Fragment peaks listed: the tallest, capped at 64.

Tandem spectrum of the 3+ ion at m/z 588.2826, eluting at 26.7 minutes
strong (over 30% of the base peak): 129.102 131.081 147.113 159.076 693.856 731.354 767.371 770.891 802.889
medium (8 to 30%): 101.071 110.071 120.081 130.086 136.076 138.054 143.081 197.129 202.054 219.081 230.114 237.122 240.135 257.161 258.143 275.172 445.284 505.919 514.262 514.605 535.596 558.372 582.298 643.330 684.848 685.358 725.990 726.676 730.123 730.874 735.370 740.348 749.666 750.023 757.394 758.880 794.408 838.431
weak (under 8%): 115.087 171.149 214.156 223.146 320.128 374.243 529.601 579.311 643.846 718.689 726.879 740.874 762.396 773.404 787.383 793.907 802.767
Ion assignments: y1 (147.113) | y2 (275.172) | y10 2+ (643.330) | y11 2+ (693.856) | y12 2+ (767.371) | y13 2+ (802.889) | y13 3+ (535.596) | b2 (159.076) | b3 (230.114) | y1-H2O (129.102) | y1-NH3 (130.086) | y2-H2O (257.161) | y2-NH3 (258.143) | y11-H2O 2+ (684.848) | y12-CH4SO 2+ (735.370) | y13-CH4SO 2+ (770.891) | a2 (131.081) | internal-AA-CO (115.087) | internal-AA (143.081) | internal-AM(ox) (219.081) | internal-AM(ox)T (320.128) | Q immonium (101.071) | F immonium (120.081) | Y immonium (136.076)
Potential peptides:
1. SAAM(ox)TLNERFTSYQK [90%]
Mods: oxidation on M4
Formula: C75H119N21O26S
Calculated mass: 1761.8356 Da
Mass error: -5.4 ppm
Backbone bonds with an ion: 6 of 14
Taxon: Homo sapiens
Precursor neutral mass: 1761.826 Da

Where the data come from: Source organism: Homo sapiens. The proteins underwent trypsin digestion. Dissociation method: HCD.